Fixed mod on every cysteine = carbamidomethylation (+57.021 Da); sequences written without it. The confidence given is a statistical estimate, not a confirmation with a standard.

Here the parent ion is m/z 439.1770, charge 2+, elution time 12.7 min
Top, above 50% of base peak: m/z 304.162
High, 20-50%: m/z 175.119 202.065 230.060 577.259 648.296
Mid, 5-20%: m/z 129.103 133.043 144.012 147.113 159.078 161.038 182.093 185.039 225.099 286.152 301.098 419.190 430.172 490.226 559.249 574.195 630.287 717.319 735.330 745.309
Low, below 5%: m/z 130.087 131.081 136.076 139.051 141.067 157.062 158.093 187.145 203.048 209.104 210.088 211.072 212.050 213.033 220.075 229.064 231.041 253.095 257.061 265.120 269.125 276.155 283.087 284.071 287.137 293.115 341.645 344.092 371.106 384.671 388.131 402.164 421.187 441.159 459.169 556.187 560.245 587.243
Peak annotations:
ion	m/z
int(AS-CO)	131.081
a1	133.043
int(S(-h2o)A)	141.067
y1-NH3	158.093
int(AS)	159.078
y1	175.119
a2	202.065
b2-H2O	212.050
b2	230.060
b3-H2O	283.087
y2-H2O	286.152
y2-NH3	287.137
b3	301.098
y2	304.162
b4	388.131
y3-NH3	402.164
y3	419.190
precursor-H2O(2+)	430.172
b5-H2O	441.159
b5	459.169
y4	490.226
b6-H2O	556.187
y5-H2O	559.249
b6	574.195
y5	577.259
y6-H2O	630.287
y6	648.296
y7	717.319
Peptide call: CS(-h2o)ASADER
Posterior probability: 90%
PTMs: dehydration on S2; Chemical formula: C32H52N12O15S; Calculated monoisotopic mass: 876.3396 Da; Share of listed intensity explained: 73%; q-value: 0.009

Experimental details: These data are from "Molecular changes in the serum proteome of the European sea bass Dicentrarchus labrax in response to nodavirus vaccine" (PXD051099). Source organism: Dicentrarchus labrax. Sample conditions: material: blood serum. Cleavage enzyme: trypsin. Acquired on Orbitrap Exploris 480.